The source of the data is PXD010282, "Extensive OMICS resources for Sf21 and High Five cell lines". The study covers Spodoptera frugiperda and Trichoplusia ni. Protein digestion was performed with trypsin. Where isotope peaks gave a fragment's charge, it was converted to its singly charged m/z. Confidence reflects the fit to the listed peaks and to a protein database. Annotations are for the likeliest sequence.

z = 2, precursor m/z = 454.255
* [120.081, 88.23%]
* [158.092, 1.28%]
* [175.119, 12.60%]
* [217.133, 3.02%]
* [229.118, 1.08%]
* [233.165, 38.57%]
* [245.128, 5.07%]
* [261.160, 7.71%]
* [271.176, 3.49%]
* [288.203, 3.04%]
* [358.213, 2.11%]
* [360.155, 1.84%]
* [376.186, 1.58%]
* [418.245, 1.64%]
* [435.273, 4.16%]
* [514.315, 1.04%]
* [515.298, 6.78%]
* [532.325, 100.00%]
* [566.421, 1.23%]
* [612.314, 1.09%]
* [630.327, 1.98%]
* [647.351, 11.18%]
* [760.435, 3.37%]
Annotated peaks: 175.119 is y(1); 288.203 is y(2); 435.273 is y(3); 532.325 is y(4); 647.351 is y(5); 760.435 is y(6); 261.160 is b(2); 376.186 is b(3); 158.092 is y(1)-NH3; 271.176 is y(2)-NH3; 418.245 is y(3)-NH3; 514.315 is y(4)-H2O; 515.298 is y(4)-NH3; 630.327 is y(5)-NH3; 233.165 is a(2); 217.133 is internal PF-CO; 229.118 is internal LD; 245.128 is internal PF; 358.213 is internal PFL; 360.155 is internal DPF; 120.081 is F immonium
Leading candidate: FLDPFLR
Confidence in the match: 0.99
Lower-ranked matches: none close
Mods: none
Molecular formula: C45H66N10O10
Bond coverage: 6 of 6
Residues the ladder does not order: none